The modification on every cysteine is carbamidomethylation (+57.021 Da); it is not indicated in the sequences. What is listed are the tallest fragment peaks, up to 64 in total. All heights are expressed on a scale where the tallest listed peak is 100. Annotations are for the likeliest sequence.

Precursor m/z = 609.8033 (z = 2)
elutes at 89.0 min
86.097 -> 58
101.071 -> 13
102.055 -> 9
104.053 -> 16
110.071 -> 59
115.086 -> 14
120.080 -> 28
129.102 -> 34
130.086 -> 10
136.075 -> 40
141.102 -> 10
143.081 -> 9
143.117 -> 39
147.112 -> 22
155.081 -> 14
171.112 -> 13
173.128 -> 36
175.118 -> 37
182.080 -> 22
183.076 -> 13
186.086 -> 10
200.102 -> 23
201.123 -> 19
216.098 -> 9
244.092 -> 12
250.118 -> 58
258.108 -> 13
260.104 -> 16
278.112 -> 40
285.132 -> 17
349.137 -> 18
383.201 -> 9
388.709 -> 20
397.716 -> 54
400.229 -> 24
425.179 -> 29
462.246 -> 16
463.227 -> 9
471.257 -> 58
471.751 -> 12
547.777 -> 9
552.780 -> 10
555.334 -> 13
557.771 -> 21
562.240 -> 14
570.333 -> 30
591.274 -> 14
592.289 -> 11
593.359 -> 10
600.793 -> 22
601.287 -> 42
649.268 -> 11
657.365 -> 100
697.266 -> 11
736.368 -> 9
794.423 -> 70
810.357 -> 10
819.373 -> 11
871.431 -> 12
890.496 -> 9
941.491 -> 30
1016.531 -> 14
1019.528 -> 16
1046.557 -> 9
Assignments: 175.118 = y1; 400.229 = y3; 570.333 = y5; 657.365 = y6; 794.423 = y7; 397.716 = y7^2+; 941.491 = y8; 552.780 = y9^2+; 278.112 = b2; 425.179 = b3; 562.240 = b4; 649.268 = b5; 819.373 = b7; 383.201 = y3-17; 388.709 = y7-18^2+; 462.246 = y8-18^2+; 260.104 = b2-18; 250.118 = a2; 600.793 = p-18^2+; 601.287 = p-17^2+; 143.117 = internal VA-28; 171.112 = internal VA; 285.132 = internal FH; 101.071 = imm(Q); 110.071 = imm(H); 120.080 = imm(F); 136.075 = imm(Y)
Top candidate: NYFHSVAPQR, secure
Modified residues: none
Formula: C55H79N17O15
Calculated monoisotopic mass: 1217.5942 Da
Error: -1.7 ppm
Matched intensity: 58%
Backbone bonds with an ion: 7 of 9
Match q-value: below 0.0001
Observed mass: 1217.592 Da

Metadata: The sample: organism: Synechococcus; treatment: cyanophage infection. Cleavage enzyme: trypsin. Acquisition: HCD on Q Exactive.